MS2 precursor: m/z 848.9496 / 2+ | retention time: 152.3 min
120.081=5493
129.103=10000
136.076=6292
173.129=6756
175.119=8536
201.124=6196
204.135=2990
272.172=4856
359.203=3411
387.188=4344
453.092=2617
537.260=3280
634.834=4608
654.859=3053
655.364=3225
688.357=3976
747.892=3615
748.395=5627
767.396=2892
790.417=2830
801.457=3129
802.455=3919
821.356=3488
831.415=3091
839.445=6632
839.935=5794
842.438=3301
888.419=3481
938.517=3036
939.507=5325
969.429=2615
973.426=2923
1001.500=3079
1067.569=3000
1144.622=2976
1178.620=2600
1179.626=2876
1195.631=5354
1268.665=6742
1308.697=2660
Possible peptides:
#1 LVDTPGILEAGDGGLNR (prob. 0.90)
Elemental formula: C72H121N21O26; Monoisotopic mass: 1695.8792 Da; Intensity explained: 21%; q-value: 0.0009; Order not fixed by the main ion series: L1-T4, P5-I7, A10-N16
Peak assignments: y1 (175.119); y13 (1268.665); precursor-H2O^2 (839.935); y13^2 (634.834); y9 (888.419); y10 (1001.500); b9 (938.517)

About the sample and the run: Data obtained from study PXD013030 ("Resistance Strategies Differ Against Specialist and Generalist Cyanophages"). Sample details: organism: Synechococcus; treatment: cyanophage infection. The protease here was trypsin. The peptide ions were fragmented by HCD; the mass spectrometer was Q Exactive.